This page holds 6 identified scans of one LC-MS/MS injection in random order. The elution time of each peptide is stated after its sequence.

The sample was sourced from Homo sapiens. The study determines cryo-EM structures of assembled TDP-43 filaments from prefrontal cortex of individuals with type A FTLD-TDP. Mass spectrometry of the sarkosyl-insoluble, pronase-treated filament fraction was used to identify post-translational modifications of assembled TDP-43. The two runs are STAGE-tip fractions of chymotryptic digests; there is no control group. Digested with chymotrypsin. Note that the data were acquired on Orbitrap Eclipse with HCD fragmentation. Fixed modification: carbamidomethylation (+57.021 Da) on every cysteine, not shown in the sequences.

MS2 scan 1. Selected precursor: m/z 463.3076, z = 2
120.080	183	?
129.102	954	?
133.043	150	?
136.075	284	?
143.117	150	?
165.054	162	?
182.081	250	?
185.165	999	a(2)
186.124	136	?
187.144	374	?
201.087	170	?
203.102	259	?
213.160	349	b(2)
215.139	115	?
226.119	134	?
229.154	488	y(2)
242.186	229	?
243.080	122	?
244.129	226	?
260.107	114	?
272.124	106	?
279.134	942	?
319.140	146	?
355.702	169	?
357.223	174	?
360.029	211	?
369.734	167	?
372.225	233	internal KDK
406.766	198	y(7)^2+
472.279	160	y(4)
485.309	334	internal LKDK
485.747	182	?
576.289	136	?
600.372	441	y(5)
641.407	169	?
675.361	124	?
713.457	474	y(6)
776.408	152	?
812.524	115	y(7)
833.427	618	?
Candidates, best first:
  LVLKDKPL	0.99
Retention time: 38.2 min

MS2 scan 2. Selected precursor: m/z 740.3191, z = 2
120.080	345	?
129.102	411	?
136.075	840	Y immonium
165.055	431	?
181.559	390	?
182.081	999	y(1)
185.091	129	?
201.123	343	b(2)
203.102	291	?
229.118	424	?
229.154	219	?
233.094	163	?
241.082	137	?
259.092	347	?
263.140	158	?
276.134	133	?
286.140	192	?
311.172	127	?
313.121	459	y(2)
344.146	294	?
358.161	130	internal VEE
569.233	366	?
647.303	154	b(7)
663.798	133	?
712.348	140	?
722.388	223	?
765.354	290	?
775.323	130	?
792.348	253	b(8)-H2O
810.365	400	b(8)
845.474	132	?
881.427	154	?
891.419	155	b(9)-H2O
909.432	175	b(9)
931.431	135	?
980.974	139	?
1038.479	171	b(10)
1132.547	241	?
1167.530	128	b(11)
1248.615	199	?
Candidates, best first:
  LSGTSSNYVEEMY	0.99
Retention time: 68.4 min

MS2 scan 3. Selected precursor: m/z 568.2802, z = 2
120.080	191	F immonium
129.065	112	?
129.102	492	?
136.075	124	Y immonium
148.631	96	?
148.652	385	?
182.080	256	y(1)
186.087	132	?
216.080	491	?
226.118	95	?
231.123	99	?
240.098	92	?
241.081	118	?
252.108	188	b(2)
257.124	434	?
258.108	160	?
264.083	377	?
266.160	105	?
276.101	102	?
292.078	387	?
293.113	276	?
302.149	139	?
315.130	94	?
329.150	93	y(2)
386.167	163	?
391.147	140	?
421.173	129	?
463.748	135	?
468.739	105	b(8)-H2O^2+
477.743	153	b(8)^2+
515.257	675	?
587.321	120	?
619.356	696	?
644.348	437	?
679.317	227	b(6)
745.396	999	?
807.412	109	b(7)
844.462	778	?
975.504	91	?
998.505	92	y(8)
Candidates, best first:
  HNLQGEKFY	0.99
Retention time: 31.1 min

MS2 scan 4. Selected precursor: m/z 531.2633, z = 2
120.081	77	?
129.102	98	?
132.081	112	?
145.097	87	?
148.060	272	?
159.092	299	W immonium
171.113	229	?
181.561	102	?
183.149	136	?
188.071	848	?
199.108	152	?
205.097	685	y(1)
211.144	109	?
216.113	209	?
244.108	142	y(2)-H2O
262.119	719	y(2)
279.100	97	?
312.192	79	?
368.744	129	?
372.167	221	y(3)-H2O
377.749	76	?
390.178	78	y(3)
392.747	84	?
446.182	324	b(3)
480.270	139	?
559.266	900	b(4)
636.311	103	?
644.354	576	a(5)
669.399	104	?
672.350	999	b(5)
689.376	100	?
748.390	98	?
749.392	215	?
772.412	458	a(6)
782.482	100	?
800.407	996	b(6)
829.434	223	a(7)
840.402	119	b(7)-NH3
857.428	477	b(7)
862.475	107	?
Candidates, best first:
  RCELIQGW	0.99
Retention time: 69.3 min

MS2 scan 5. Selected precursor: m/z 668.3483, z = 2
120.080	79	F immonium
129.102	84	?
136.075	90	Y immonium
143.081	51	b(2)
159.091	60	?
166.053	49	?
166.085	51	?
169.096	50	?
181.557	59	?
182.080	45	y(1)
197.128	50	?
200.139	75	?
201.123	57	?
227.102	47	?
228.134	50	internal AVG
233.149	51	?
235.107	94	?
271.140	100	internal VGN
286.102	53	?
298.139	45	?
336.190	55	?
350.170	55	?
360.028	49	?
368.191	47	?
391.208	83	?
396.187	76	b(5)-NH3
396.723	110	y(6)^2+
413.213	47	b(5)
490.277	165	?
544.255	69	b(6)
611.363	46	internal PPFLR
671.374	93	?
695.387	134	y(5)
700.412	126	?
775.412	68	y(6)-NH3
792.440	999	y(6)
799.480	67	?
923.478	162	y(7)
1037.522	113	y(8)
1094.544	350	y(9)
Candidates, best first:
  AAVGNMPPFLRY	0.99
Retention time: 94.2 min

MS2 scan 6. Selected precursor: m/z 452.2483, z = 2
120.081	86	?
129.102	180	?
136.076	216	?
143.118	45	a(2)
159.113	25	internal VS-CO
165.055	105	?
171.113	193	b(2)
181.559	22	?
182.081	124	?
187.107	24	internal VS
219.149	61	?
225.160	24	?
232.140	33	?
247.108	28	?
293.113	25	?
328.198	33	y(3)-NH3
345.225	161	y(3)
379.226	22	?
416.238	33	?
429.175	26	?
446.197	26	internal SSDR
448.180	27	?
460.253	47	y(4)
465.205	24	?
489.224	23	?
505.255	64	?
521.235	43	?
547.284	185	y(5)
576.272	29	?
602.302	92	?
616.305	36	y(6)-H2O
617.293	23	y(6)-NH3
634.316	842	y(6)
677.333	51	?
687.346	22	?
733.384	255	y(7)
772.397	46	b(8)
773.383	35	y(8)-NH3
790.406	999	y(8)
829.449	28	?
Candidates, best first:
  IGVSSDRGL	0.99
Retention time: 33.0 min